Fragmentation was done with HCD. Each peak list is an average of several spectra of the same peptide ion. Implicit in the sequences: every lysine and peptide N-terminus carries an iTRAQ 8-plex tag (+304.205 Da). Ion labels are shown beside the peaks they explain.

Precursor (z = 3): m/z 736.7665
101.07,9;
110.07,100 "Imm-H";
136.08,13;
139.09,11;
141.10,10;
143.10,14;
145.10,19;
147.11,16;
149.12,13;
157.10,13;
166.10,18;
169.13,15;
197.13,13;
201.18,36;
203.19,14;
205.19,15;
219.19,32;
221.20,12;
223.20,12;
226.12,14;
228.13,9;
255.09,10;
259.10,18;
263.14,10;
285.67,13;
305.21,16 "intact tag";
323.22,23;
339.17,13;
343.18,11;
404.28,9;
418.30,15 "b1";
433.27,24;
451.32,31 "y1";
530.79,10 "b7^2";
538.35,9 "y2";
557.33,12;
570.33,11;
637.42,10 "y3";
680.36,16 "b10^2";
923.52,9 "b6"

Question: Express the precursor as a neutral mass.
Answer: 2207.278 Da, where the mass equals 3 times (m/z − 1.00728).

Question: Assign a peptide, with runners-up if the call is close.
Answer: LAFGETHLADVLVSK - almost certain

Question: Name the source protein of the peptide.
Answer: Aminopeptidase N (pepN, P04825), residues 688 to 702.

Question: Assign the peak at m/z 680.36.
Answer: Ion b10^2 is the peak at m/z 680.36: the first 10 residues (LAFGETHLAD), charge 2+.